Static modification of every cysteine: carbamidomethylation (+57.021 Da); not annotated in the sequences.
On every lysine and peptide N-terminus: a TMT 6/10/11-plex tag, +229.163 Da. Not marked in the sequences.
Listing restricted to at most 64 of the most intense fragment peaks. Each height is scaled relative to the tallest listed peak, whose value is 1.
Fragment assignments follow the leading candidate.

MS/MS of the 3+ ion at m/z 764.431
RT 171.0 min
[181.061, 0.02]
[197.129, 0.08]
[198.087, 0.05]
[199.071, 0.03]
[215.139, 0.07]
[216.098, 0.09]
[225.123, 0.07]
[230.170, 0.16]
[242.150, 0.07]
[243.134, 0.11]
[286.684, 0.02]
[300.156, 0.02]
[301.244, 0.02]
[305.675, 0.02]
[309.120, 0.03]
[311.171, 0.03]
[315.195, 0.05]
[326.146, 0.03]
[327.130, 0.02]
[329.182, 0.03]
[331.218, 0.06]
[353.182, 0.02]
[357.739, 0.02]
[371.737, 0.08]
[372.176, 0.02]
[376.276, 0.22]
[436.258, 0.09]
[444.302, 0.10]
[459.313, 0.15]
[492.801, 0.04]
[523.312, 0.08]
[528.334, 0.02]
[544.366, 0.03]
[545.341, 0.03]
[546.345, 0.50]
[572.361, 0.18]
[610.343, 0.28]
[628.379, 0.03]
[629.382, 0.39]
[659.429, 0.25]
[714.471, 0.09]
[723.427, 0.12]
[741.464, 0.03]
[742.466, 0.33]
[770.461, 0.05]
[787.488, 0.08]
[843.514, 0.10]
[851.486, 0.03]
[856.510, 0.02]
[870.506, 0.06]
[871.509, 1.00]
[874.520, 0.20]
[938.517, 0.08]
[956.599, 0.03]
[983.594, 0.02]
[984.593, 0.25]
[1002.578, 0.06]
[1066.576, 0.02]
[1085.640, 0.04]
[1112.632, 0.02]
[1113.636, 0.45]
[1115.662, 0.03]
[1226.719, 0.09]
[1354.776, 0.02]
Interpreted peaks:
- 230.170: cleaved tag
- 301.244: a1
- 305.675: y3++
- 376.276: y1
- 459.313: y2-CH4SO
- 523.312: y2
- 546.345: y3-CH4SO
- 610.343: y3
- 659.429: y4-CH4SO
- 723.427: y4
- 741.464: b5
- 787.488: y5-CH4SO
- 851.486: y5
- 870.506: b6
- 874.520: y6-CH4SO
- 938.517: y6
- 983.594: b7
- 1002.578: y7-CH4SO
- 1066.576: y7
- 1112.632: b8
- 1115.662: y8-CH4SO
Likeliest peptide: VLQ[Deamidated]GLEIELQSQLSM[Oxidation]K (probable, 85%)
Theoretical neutral mass: 2290.2860 Da
Matched intensity: 36%
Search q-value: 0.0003
From protein: Keratin, type I cytoskeletal 16 (KRT16, P08779)
Protein positions: 339-354
Taxon: Homo sapiens
Neutral mass: 2290.271 Da

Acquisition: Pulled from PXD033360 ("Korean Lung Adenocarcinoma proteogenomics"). The sample was obtained from Homo sapiens. Experimental condition: material: lung tissue; clinical group: never-smoker lung adenocarcinoma without EGFR or ALK alteration; extract: tryptic peptides, high-pH reversed-phase fraction, global proteome; fraction: 3. Peptides were produced with trypsin as the protease. Instrument and fragmentation method: Q Exactive, HCD.